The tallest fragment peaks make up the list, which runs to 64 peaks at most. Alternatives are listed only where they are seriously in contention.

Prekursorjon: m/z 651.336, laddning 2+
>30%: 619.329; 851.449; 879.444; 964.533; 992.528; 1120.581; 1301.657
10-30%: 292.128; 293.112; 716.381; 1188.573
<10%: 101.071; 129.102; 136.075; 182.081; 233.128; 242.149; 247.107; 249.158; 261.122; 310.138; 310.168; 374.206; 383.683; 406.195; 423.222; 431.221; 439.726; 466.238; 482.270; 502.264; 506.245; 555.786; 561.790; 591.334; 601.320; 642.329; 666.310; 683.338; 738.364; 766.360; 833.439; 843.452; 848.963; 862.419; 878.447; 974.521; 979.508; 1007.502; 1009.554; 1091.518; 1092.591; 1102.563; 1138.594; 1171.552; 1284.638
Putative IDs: {"IPRDHPYIQY": 0.99}
Calculated monoisotopic mass: 1300.6564 Da | Explained intensity: 91% | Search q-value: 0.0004 | Protein: Symplekin (SYMPK, Q92797) | Protein positions: 216-225
Matched peaks:
- 182.081: y1
- 310.138: y2
- 423.222: y3
- 683.338: y5
- 1091.518: y8
- 1188.573: y9
- 482.270: b4
- 619.329: b5
- 310.168: b5++
- 716.381: b6
- 879.444: b7
- 992.528: b8
- 1120.581: b9
- 292.128: y2-H2O
- 293.112: y2-NH3
- 406.195: y3-NH3
- 666.310: y5-NH3
- 1171.552: y9-NH3
- 601.320: b5-H2O
- 862.419: b7-NH3
- 431.221: b7-H2O++
- 974.521: b8-H2O
- 591.334: a5
- 851.449: a7
- 964.533: a8
- 1092.591: a9
- 642.329: prec-H2O++
- 1301.657: prec
- 233.128: internal PY-CO
- 242.149: internal IQ
- 261.122: internal PY
- 374.206: internal PYI
- 502.264: internal PYIQ
- 506.245: internal PRDH
- 766.360: internal PRDHPY
- 101.071: imm Q
- 136.075: imm Y

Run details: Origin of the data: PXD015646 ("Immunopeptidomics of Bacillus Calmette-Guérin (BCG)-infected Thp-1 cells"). Recorded for this sample: organism: Homo sapiens infected with Mycobacterium bovis BCG; strain: THP-1; material: macrophage-like cells (PMA-differentiated); treatment: infection with BCG-GFP; extract: HLA class I-bound peptides (W6/32 immunoprecipitation); fraction: pooled odd HPLC fractions. Digestion: none; peptides measured without protease treatment. The measurements were made on Orbitrap Fusion Lumos.